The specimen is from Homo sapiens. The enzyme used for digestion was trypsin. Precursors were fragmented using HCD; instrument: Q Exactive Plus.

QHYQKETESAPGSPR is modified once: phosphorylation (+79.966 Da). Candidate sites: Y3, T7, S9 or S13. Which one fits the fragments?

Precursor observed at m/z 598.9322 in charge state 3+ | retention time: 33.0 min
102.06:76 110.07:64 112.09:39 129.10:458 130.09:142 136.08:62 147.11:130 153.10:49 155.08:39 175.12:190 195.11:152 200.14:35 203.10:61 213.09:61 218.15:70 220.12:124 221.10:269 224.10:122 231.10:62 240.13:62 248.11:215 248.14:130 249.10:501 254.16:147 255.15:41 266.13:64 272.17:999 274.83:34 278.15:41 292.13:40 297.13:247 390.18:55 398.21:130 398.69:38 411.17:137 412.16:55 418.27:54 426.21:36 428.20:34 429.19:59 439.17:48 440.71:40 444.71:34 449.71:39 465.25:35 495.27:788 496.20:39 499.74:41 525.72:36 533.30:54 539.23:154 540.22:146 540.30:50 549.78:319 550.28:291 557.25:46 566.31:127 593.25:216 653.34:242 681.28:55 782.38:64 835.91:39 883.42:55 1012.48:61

The ion evidence from y5(2+) at 297.13, y3 at 439.17 and y4 at 496.20 matches a modified S13 and not a modification on S9. Ion evidence (y5(2+) at 297.13, y3 at 439.17 and y4 at 496.20) fits S13, not T7. y5(2+) at 297.13, b3 at 429.19 and b4 at 557.25 can be explained by S13 but not by Y3. site: S13 | peptide: QHYQKETESAPGS[+79.9663]PR.

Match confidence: 0.99
Identified fragments: [(102.06, "immonium E"), (110.07, "immonium H"), (112.09, "immonium R-17"), (136.08, "immonium Y"), (155.08, "int. PG"), (175.12, "y1"), (203.10, "int. ET-28"), (213.09, "int. ET-18"), (231.10, "int. ET"), (248.11, "b2-18"), (248.14, "y5-98(2+)"), (249.10, "b2-17"), (254.16, "y2-18"), (255.15, "y2-17"), (266.13, "b2"), (272.17, "y2"), (297.13, "y5(2+)"), (398.21, "y4-98"), (398.69, "b6-18(2+)"), (411.17, "b3-18"), (412.16, "b3-17"), (429.19, "b3"), (439.17, "y3"), (449.71, "b7-17(2+)"), (495.27, "y5-98"), (496.20, "y4"), (539.23, "b4-18"), (540.22, "b4-17"), (557.25, "b4"), (566.31, "y6-98"), (593.25, "y5"), (653.34, "y7-98"), (782.38, "y8-98"), (883.42, "y9-98"), (1012.48, "y10-98")]